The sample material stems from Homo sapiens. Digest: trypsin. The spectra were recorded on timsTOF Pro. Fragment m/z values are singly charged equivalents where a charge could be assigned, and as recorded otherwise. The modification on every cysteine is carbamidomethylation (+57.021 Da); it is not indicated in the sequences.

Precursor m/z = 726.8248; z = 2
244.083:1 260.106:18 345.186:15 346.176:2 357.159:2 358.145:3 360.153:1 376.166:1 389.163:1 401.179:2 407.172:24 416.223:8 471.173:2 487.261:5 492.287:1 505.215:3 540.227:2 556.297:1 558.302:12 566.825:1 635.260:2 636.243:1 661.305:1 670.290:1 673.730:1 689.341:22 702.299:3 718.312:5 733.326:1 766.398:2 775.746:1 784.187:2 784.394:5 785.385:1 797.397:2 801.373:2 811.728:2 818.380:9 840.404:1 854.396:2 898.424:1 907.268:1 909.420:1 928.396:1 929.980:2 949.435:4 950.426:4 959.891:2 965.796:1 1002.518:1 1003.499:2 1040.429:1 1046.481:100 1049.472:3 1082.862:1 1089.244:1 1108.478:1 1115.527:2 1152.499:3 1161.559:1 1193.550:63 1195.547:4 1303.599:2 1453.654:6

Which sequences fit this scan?
MQFPMEMAAAP(+15.99)GR
Estimated confidence: 99%
Alternatives: n/a

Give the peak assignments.
ion	m/z
y3	345.186
y4	416.223
y5	487.261
y6	558.302
y7	689.341
y8	818.380
y9	949.435
y10	1046.481
y11	1193.550
y12(2+)	661.305
b2	260.106
b3	407.172
b5	635.260
b10	1108.478
y8-NH3(2+)	401.179
y12-H2O	1303.599
b3-H2O	389.163
p-NH3(2+)	718.312
int(PME)	358.145
int(FPM)	376.166
int(FPME)	505.215

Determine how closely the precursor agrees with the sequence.
Calculation gives m/z 726.8253, hence an error of -0.6 ppm.

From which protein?
Collagen alpha-1(XVI) chain (COL16A1, Q07092), residues 1462 to 1474.

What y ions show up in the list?
y3, y4, y5, y6, y7, y8, y9, y10, y11 and y12.

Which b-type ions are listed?
b2, b3, b5 and b10.